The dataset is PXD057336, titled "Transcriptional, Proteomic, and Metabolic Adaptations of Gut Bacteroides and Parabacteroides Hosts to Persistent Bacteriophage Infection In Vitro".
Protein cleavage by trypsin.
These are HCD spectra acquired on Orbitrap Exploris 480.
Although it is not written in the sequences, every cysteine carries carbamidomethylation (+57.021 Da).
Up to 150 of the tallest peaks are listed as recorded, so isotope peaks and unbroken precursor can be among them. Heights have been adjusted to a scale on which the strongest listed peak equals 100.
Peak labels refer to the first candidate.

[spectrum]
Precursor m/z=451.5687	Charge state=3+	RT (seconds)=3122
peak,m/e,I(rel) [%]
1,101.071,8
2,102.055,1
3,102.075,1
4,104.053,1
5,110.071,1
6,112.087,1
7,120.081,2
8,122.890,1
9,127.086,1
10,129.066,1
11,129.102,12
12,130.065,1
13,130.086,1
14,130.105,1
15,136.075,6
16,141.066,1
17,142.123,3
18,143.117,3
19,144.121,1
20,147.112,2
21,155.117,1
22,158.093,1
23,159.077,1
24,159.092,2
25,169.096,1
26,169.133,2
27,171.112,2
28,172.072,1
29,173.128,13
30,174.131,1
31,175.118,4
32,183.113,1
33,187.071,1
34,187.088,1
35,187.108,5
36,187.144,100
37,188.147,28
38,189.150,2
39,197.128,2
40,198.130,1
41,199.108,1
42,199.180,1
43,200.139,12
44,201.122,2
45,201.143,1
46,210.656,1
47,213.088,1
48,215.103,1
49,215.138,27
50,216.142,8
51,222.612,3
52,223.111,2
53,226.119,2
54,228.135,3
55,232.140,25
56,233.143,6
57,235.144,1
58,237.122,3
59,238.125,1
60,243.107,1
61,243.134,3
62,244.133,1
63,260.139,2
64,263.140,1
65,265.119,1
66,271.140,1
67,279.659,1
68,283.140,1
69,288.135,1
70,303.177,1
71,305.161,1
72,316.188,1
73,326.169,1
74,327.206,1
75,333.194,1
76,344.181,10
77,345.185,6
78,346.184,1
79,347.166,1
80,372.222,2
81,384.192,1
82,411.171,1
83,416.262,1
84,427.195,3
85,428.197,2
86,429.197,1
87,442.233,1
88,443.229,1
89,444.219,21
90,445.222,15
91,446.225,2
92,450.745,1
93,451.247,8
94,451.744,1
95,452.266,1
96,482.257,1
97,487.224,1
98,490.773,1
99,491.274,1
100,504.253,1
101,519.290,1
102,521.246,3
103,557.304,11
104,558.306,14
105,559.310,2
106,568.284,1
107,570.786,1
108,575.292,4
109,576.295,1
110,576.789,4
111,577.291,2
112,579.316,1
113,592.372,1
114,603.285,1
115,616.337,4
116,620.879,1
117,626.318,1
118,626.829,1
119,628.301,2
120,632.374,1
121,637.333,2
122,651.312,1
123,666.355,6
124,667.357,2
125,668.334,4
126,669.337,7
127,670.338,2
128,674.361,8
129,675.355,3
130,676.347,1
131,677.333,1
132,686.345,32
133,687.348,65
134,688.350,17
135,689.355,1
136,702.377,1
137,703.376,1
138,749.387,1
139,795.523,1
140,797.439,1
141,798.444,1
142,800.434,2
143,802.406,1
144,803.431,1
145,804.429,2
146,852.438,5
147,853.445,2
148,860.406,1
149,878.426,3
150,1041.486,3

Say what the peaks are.
| m/z | ion |
|---|---|
| 175.12 | y1 +R |
| 303.18 | y2 +Q |
| 416.26 | y3 +L |
| 579.32 | y4 +Y |
| 666.36 | y5 +S |
| 852.44 | y6 +W |
| 490.77 | y7(2+) +K |
| 576.79 | y9(2+) +GD |
| 626.32 | y10(2+) +V |
| 201.12 | b2 +TV |
| 687.35 | b6 |
| 344.18 | b6(2+) |
| 158.09 | y1-NH3 |
| 482.26 | y7-NH3(2+) |
| 568.28 | y9-NH3(2+) |
| 183.11 | b2-H2O |
| 669.34 | b6-H2O |
| 173.13 | a2 |
| 101.07 | imm. Q |
| 112.09 | imm. R-NH3 |
| 136.08 | imm. Y |
| 159.09 | imm. W |
| 102.08 | imm. Q+i |
| 174.13 | a2+i |
| 491.27 | y7(2+)+i |
| 577.29 | y9(2+)+i |
| 667.36 | y5+i |
| 670.34 | b6-H2O+i |
| 688.35 | b6+i |
| 689.36 | b6+2i |
| 853.45 | y6+i |

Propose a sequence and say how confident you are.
{"TVGDKWSYLQR": 0.99}
Probable co-eluting peptide: TIELPDGR (2+, m/z 450.74): b2 215.14, y2 232.14, y3 347.17, y4 444.22, y5 557.30, y6 686.35